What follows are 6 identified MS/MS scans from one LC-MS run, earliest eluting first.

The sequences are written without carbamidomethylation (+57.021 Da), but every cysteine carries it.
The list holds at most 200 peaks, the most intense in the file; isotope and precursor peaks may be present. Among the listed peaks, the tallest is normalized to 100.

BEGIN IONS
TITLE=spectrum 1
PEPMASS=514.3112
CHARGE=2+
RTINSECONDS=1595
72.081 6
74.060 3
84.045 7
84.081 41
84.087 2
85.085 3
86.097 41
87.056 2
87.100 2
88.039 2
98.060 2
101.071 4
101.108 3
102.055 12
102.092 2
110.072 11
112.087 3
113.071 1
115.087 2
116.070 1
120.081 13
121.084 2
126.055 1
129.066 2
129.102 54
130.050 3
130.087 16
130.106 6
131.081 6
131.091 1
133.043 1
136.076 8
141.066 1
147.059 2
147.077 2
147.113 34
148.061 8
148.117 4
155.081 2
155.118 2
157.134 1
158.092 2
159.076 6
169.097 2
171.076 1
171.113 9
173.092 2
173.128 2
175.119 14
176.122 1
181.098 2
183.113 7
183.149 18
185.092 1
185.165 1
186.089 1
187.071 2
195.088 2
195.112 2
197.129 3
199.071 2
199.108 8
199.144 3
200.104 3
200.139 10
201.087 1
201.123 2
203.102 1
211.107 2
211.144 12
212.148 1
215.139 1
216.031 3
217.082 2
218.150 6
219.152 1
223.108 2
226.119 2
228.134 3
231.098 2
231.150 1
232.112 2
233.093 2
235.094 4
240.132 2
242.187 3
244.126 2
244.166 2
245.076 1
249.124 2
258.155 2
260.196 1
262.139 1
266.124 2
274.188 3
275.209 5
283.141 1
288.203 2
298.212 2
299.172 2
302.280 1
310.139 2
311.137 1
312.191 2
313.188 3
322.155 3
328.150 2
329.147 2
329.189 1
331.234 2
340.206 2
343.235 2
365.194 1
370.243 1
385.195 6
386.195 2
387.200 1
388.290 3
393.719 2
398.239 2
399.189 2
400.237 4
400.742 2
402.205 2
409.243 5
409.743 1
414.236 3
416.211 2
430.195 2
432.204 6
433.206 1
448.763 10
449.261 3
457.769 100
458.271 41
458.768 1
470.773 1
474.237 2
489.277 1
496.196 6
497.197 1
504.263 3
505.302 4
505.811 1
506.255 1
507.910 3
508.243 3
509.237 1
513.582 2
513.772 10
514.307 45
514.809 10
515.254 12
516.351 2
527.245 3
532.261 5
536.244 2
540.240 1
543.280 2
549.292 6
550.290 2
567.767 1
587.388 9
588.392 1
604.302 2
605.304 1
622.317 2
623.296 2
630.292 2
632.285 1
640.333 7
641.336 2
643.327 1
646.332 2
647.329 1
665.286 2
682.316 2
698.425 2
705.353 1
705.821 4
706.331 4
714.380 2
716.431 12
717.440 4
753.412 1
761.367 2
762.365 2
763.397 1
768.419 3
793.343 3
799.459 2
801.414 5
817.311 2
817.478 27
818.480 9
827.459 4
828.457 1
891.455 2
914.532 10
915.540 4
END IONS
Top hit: LPTEAQLKK (confident, 99%)
Chemical formula: C46H82N12O14; Protein: Geranylgeranyl diphosphate reductase, chloroplastic (GGR, D7FRX5); Residues: 368-376; Taxon: Ectocarpus siliculosus; Precursor neutral mass: 1026.608 Da
Peak labels: 147.113 y(1) +K; 275.209 y(2) +K; 388.290 y(3) +L; 516.351 y(4) +Q; 587.388 y(5) +A; 716.431 y(6) +E; 817.478 y(7) +T; 409.243 y(7)++; 914.532 y(8) +P; 457.769 y(8)++; 211.144 b(2) +LP; 312.191 b(3) +T; 640.333 b(6) +EAQ; 753.412 b(7) +L; 129.102 y(1)-H2O; 130.087 y(1)-NH3; 698.425 y(6)-H2O; 400.237 y(7)-H2O++; 448.763 y(8)-H2O++; 622.317 b(6)-H2O; 183.149 a(2); 505.302 p-H2O++; 514.307 p++; 171.113 int. PT-CO; 173.092 int. EA-CO; 181.098 int. PT-H2O; 199.108 int. PT; 200.104 int. AQ; 201.087 int. EA; 203.102 int. TE-CO; 231.098 int. TE; 242.187 int. LK; 310.139 int. PTE-H2O; 311.137 int. EAQ-H2O; 313.188 int. AQL; 328.150 int. PTE; 329.147 int. EAQ; 370.243 int. QLK; 399.189 int. PTEA; 430.195 int. TEAQ; 527.245 int. PTEAQ; 74.060 Imm-T; 84.045 Imm-E-H2O; 84.081 Imm-K-NH3; 86.097 Imm-L/I; 101.071 Imm-Q; 101.108 Imm-K; 102.055 Imm-E; 85.085 Imm-K-NH3 13C; 87.100 Imm-L/I 13C; 130.106 y(1)-H2O 13C; 131.091 y(1)-NH3 13C; 148.117 y(1) 13C; 212.148 b(2) 13C; 400.742 y(7)-H2O++ 13C; 409.743 y(7)++ 13C; 449.261 y(8)-H2O++ 13C; 458.271 y(8)++ 13C; 458.768 y(8)++ 13C2; 514.809 p++ 13C; 588.392 y(5) 13C; 641.336 b(6) 13C; 717.440 y(6) 13C; 818.480 y(7) 13C; 915.540 y(8) 13C

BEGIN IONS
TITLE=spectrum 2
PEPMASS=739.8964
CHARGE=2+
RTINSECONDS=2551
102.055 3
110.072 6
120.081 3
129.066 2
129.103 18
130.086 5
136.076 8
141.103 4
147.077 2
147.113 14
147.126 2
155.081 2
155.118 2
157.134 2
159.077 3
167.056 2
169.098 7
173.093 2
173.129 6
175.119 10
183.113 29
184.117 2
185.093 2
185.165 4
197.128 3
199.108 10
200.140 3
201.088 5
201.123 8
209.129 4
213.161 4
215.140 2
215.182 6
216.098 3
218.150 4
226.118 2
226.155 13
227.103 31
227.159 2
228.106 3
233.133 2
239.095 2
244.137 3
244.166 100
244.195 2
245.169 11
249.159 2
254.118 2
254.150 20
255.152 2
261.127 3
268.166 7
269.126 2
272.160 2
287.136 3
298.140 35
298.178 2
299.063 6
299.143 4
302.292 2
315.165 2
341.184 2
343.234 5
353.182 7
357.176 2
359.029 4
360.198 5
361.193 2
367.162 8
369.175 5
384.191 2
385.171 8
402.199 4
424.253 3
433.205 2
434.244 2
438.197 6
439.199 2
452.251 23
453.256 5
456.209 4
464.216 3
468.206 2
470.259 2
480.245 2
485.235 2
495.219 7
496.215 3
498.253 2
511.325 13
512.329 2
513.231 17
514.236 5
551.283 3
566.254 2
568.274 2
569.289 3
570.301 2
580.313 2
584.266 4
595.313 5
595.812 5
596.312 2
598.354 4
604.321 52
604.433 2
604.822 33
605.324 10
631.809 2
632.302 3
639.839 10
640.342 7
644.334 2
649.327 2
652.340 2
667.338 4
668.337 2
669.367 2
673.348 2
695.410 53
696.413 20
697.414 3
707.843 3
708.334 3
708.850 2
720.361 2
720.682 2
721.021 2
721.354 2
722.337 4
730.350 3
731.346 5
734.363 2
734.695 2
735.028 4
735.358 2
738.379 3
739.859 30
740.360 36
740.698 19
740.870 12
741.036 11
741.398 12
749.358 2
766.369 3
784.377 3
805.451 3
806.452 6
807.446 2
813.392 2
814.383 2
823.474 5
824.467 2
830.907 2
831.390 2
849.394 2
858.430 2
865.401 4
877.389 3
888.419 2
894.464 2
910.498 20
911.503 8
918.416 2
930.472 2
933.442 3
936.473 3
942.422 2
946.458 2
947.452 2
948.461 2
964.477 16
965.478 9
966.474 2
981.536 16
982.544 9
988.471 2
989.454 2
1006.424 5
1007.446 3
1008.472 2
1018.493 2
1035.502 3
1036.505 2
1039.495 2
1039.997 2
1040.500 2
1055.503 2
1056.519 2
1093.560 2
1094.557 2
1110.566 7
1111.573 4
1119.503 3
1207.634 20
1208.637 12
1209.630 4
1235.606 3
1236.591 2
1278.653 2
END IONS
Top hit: LSAPEASQPSPAVPK (confident, 99%)
Chemical formula: C65H107N17O22; Protein: Uncharacterized protein (Esi_0056_0127, D8LQ27); Residues: 38-52; Taxon: Ectocarpus siliculosus; Precursor neutral mass: 1477.778 Da
Peak labels: 147.113 y(1) +K; 244.166 y(2) +P; 343.234 y(3) +V; 511.325 y(5) +PA; 598.354 y(6) +S; 695.410 y(7) +P; 823.474 y(8) +Q; 910.498 y(9) +S; 981.536 y(10) +A; 1110.566 y(11) +E; 1207.634 y(12) +P; 604.321 y(12)++; 1278.653 y(13) +A; 639.839 y(13)++; 201.123 b(2) +LS; 272.160 b(3) +A; 498.253 b(5) +PE; 569.289 b(6) +A; 784.377 b(8) +SQ; 1235.606 b(13); 129.103 y(1)-H2O; 130.086 y(1)-NH3; 226.155 y(2)-H2O; 805.451 y(8)-H2O; 806.452 y(8)-NH3; 1093.560 y(11)-NH3; 595.313 y(12)-H2O++; 595.812 y(12)-NH3++; 183.113 b(2)-H2O; 254.150 b(3)-H2O; 480.245 b(5)-H2O; 551.283 b(6)-H2O; 766.369 b(8)-H2O; 173.129 a(2); 470.259 a(5); 141.103 int. AP-CO; 159.077 int. SA; 169.098 int. AP; 173.093 int. EA-CO; 185.093 int. PS; 197.128 int. VP; 199.108 int. PE-CO; 201.088 int. EA; 216.098 int. SQ; 226.118 int. QP; 227.103 int. PE; 268.166 int. PAV; 269.126 int. ASQ-H2O; 287.136 int. ASQ; 298.140 int. APE; 353.182 int. PSPA; 369.175 int. APEA; 385.171 int. SAPE; 452.251 int. PSPAV; 513.231 int. PEASQ; 102.055 Imm-E; 184.117 b(2)-H2O 13C; 227.159 y(2)-H2O 13C; 228.106 int. PE 13C; 245.169 y(2) 13C; 255.152 b(3)-H2O 13C; 299.143 int. APE 13C; 453.256 int. PSPAV 13C; 512.329 y(5) 13C; 514.236 int. PEASQ 13C; 596.312 y(12)-NH3++ 13C; 604.822 y(12)++ 13C; 605.324 y(12)++ 13C2; 640.342 y(13)++ 13C; 696.413 y(7) 13C; 697.414 y(7) 13C2; 911.503 y(9) 13C; 982.544 y(10) 13C; 1094.557 y(11)-NH3 13C; 1111.573 y(11) 13C; 1208.637 y(12) 13C

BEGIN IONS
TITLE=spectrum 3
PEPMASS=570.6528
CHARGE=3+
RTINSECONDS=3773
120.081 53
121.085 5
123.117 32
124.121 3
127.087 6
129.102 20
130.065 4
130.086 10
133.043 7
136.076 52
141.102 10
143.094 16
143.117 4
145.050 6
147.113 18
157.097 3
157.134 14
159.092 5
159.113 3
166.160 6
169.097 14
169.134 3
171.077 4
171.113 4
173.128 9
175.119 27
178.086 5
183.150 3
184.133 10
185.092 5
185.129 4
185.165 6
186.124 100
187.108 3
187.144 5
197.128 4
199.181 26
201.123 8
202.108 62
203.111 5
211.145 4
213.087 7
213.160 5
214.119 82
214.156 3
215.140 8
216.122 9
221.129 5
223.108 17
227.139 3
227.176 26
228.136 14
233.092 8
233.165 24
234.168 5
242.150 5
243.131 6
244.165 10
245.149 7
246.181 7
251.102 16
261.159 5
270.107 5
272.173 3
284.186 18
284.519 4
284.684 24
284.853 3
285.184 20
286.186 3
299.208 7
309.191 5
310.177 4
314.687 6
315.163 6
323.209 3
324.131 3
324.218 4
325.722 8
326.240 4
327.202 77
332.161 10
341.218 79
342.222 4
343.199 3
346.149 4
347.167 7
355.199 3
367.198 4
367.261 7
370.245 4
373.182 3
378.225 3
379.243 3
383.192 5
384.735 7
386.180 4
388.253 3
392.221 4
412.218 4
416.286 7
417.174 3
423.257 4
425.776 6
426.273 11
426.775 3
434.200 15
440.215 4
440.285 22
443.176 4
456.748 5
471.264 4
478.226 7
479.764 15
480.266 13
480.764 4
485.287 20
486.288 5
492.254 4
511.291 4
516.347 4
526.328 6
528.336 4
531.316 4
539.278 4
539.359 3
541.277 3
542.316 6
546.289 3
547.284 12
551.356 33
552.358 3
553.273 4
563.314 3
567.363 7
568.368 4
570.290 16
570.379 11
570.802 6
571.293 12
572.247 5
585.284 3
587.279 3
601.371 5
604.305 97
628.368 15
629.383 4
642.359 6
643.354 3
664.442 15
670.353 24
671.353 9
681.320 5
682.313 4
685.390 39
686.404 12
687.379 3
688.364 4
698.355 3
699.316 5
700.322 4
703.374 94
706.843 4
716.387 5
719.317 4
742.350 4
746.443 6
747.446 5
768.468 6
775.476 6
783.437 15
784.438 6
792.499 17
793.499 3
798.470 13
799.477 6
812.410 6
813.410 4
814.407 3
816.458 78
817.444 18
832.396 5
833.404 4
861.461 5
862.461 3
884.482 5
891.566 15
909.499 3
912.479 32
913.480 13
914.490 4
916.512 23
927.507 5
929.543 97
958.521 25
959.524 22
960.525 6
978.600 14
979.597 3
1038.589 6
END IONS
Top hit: TDRPTVLEIGPDGLVK (fairly confident, 90%)
Chemical formula: C75H128N20O25; Protein: Allantoicase domain-containing protein (Esi_0136_0082, D7FJU1); Residues: 254-269; Taxon: Ectocarpus siliculosus; Precursor neutral mass: 1708.937 Da
Peak labels: 147.113 y(1) +K; 246.181 y(2) +V; 416.286 y(4) +GL; 531.316 y(5) +D; 628.368 y(6) +P; 314.687 y(6)++; 685.390 y(7) +G; 343.199 y(7)++; 798.470 y(8) +I; 927.507 y(9) +E; 373.182 b(3) +TDR; 670.353 b(6) +PTV; 783.437 b(7) +L; 392.221 b(7)++; 912.479 b(8) +E; 456.748 b(8)++; 129.102 y(1)-H2O; 130.086 y(1)-NH3; 909.499 y(9)-H2O; 553.273 b(5)-H2O; 642.359 a(6); 884.482 a(8); 671.353 b(6) 13C; 784.438 b(7) 13C; 799.477 y(8) 13C; 913.480 b(8) 13C; 914.490 b(8) 13C2
Likely also present: LFTFHADICTLPDTEKQIK, charge 4, m/z 570.05; its peaks: 261.159 b(2); 388.253 y(3); 516.347 y(4); 746.443 y(6); 832.396 b(7); 958.521 y(8)

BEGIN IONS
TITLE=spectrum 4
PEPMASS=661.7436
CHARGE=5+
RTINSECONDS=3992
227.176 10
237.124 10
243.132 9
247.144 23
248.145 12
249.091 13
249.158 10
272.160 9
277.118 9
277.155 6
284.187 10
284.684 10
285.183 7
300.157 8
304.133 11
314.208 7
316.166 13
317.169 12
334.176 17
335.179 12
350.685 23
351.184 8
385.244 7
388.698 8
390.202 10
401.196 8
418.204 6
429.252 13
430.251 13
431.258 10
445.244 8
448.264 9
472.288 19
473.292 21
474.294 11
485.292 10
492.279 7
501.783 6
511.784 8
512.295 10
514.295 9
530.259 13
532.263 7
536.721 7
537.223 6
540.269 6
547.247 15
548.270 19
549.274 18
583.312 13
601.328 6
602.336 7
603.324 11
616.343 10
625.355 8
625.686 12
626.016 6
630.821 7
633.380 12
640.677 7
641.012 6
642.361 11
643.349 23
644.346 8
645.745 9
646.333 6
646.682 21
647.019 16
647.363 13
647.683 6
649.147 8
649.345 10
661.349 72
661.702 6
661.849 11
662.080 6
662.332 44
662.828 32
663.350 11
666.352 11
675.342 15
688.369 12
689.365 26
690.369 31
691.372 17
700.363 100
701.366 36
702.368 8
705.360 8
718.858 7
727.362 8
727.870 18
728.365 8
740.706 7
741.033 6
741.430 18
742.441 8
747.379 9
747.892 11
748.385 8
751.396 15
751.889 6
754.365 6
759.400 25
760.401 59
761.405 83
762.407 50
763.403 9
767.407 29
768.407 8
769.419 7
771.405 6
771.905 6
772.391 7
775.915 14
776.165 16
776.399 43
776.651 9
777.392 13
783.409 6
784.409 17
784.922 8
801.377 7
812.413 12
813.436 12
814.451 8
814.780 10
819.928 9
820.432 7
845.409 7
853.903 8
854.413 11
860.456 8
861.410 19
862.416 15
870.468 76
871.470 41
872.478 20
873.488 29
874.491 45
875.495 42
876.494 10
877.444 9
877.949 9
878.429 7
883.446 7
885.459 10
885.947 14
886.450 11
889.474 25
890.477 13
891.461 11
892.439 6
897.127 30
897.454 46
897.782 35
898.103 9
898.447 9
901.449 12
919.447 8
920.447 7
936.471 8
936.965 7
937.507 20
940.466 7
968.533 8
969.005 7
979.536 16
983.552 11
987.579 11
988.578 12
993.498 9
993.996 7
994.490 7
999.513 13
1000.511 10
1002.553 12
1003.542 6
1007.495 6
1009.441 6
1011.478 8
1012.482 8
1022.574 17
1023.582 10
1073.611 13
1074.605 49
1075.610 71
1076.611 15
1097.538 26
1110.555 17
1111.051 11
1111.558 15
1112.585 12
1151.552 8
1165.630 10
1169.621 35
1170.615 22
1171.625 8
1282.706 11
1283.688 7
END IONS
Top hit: GM[Oxidation]VLAKPGTITPHNTFESELYILTKEEGGR (fairly confident, 90%)
Chemical formula: C146H234N38O47S; Protein: Elongation factor Tu, chloroplastic (tufA, D1J725); Residues: 300-329; Taxon: Ectocarpus siliculosus; Precursor neutral mass: 3303.682 Da
Peak labels: 418.204 y(4); 547.247 y(5) +E; 675.342 y(6) +K; 776.399 y(7) +T; 388.698 y(7)++; 889.474 y(8) +L; 445.244 y(8)++; 1002.553 y(9) +I; 501.783 y(9)++; 1165.630 y(10) +Y; 583.312 y(10)++; 747.892 y(13)++ +SEL; 812.413 y(14)++ +E; 885.947 y(15)++ +F; 936.471 y(16)++ +T; 993.498 y(17)++ +N; 1110.555 y(19)++ +PH; 740.706 y(19)+++; 897.127 y(24)+++; 304.133 b(3) +GM[Oxidation]V; 616.343 b(6) +LAK; 877.444 b(24)+++; 759.400 b(15)-NH3++; 940.466 b(18)-H2O++; 886.450 y(15)++ 13C; 890.477 y(8) 13C; 897.454 y(24)+++ 13C; 897.782 y(24)+++ 13C2; 936.965 y(16)++ 13C; 993.996 y(17)++ 13C; 994.490 y(17)++ 13C2; 1111.051 y(19)++ 13C; 1111.558 y(19)++ 13C2

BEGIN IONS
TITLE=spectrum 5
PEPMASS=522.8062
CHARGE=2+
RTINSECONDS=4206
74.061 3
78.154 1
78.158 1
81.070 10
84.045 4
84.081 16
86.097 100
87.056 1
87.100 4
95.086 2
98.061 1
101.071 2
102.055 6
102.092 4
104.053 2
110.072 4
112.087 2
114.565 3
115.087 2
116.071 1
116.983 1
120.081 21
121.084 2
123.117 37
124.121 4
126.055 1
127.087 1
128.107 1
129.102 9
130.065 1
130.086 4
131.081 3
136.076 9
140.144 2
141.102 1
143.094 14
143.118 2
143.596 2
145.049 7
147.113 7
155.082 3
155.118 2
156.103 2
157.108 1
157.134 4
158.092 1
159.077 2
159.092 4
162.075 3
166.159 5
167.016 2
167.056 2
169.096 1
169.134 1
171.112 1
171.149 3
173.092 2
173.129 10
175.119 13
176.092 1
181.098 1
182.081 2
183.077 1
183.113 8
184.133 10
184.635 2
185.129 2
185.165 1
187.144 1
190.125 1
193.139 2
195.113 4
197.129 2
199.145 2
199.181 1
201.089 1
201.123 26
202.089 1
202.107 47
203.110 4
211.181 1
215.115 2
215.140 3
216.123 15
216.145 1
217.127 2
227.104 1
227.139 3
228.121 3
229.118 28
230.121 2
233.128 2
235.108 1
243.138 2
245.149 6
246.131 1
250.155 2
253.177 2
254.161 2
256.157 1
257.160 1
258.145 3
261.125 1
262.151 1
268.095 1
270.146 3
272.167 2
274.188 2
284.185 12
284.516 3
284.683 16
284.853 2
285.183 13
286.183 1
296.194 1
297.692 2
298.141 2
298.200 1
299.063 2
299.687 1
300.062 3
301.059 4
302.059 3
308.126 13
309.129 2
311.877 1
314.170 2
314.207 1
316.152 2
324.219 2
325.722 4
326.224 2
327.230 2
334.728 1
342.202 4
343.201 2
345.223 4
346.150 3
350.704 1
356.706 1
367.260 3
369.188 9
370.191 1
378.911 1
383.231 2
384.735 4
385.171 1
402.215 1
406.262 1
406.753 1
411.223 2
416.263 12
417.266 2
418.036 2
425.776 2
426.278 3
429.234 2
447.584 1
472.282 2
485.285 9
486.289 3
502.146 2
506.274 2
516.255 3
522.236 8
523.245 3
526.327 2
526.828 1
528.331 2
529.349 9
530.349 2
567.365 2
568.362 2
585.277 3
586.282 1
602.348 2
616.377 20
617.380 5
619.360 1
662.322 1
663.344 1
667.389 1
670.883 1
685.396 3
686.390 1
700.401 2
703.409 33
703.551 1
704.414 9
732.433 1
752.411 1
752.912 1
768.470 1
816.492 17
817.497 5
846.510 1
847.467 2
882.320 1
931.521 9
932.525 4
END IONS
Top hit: LDLSSLAAVR (confident, 99%)
Chemical formula: C45H81N13O15; Protein: Uncharacterized protein (Esi_0008_0150, D7G717); Residues: 176-185; Taxon: Ectocarpus siliculosus; Precursor neutral mass: 1043.598 Da
Peak labels: 175.119 y(1) +R; 274.188 y(2) +V; 345.223 y(3) +A; 416.263 y(4) +A; 529.349 y(5) +L; 616.377 y(6) +S; 703.409 y(7) +S; 816.492 y(8) +L; 931.521 y(9) +D; 229.118 b(2) +LD; 342.202 b(3) +L; 429.234 b(4) +S; 157.108 y(1)-H2O; 158.092 y(1)-NH3; 257.160 y(2)-NH3; 299.687 y(6)-H2O++; 685.396 y(7)-H2O; 686.390 y(7)-NH3; 411.223 b(4)-H2O; 201.123 a(2); 314.207 a(3); 298.141 int. DLS-H2O; 316.152 int. DLS; 86.097 Imm-L/I; 112.087 Imm-R-NH3; 87.100 Imm-L/I 13C; 230.121 b(2) 13C; 417.266 y(4) 13C; 530.349 y(5) 13C; 617.380 y(6) 13C; 704.414 y(7) 13C; 817.497 y(8) 13C; 932.525 y(9) 13C

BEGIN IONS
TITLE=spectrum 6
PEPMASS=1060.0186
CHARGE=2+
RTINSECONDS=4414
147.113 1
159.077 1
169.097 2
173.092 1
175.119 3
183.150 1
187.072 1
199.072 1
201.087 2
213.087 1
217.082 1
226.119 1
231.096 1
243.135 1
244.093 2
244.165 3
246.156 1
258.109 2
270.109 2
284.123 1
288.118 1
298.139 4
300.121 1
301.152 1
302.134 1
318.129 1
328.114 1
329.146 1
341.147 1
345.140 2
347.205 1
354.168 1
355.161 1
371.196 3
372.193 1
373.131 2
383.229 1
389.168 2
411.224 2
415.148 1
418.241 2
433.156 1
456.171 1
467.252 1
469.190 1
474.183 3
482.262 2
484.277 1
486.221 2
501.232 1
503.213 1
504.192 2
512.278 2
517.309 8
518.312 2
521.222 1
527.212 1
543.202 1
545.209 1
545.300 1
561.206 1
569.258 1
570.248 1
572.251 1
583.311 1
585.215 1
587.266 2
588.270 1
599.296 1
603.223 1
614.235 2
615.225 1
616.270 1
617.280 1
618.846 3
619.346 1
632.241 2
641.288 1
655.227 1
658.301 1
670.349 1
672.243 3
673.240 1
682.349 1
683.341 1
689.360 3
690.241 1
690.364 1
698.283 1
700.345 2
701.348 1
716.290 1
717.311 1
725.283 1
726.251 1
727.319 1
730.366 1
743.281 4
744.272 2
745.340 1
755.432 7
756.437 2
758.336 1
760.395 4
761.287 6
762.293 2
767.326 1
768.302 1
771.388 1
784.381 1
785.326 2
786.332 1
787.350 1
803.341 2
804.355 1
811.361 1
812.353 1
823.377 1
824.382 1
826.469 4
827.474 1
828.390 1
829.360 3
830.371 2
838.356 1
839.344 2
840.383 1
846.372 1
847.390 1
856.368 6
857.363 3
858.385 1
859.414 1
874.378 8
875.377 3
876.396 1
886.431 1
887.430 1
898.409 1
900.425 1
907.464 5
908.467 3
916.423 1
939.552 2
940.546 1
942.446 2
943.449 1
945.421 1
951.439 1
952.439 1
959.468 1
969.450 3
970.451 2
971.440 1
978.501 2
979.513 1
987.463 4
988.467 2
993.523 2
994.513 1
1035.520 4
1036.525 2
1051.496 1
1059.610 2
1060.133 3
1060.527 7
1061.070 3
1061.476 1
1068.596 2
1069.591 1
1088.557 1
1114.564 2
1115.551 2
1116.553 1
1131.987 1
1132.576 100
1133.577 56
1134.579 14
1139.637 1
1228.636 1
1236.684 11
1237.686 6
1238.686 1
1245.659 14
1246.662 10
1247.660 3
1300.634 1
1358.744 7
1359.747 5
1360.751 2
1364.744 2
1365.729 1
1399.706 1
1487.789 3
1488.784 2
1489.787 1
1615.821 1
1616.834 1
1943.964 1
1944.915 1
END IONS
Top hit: ASETDQELLPGAFAGDVATAR (confident, 99%)
Chemical formula: C90H143N25O34; Precursor neutral mass: 2118.023 Da
Peak labels: 175.119 y(1) +R; 246.156 y(2) +A; 347.205 y(3) +T; 418.241 y(4) +A; 517.309 y(5) +V; 689.360 y(7) +GD; 760.395 y(8) +A; 907.464 y(9) +F; 978.501 y(10) +A; 1035.520 y(11) +G; 1132.576 y(12) +P; 1245.659 y(13) +L; 1358.744 y(14) +L; 1487.789 y(15) +E; 159.077 b(2) +AS; 288.118 b(3) +E; 389.168 b(4) +T; 504.192 b(5) +D; 761.287 b(7) +QE; 874.378 b(8) +L; 987.463 b(9) +L; 1944.915 b(20); 1114.564 y(12)-H2O; 1115.551 y(12)-NH3; 1228.636 y(13)-NH3; 270.109 b(3)-H2O; 614.235 b(6)-H2O; 615.225 b(6)-NH3; 743.281 b(7)-H2O; 744.272 b(7)-NH3; 856.368 b(8)-H2O; 969.450 b(9)-H2O; 959.468 a(9); 1051.496 p-NH3++; 173.092 int. AT; 199.072 int. SE-H2O; 213.087 int. ET-H2O; 217.082 int. SE; 226.119 int. PGA; 231.096 int. ET; 243.135 int. EL; 244.093 int. DQ; 258.109 int. QE; 300.121 int. SET-H2O; 318.129 int. SET; 345.140 int. TDQ; 433.156 int. SETD; 474.183 int. ETDQ; 484.277 int. QELL; 486.221 int. DQEL; 518.312 y(5) 13C; 690.364 y(7) 13C; 762.293 b(7) 13C; 875.377 b(8) 13C; 908.467 y(9) 13C; 970.451 b(9)-H2O 13C; 979.513 y(10) 13C; 988.467 b(9) 13C; 1036.525 y(11) 13C; 1116.553 y(12)-NH3 13C; 1133.577 y(12) 13C; 1134.579 y(12) 13C2; 1246.662 y(13) 13C; 1247.660 y(13) 13C2; 1359.747 y(14) 13C; 1360.751 y(14) 13C2; 1488.784 y(15) 13C; 1489.787 y(15) 13C2

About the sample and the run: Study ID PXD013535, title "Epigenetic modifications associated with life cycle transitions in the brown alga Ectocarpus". Source organism: Ectocarpus siliculosus. The proteins were cleaved with trypsin. Acquisition: HCD on Q Exactive HF-X.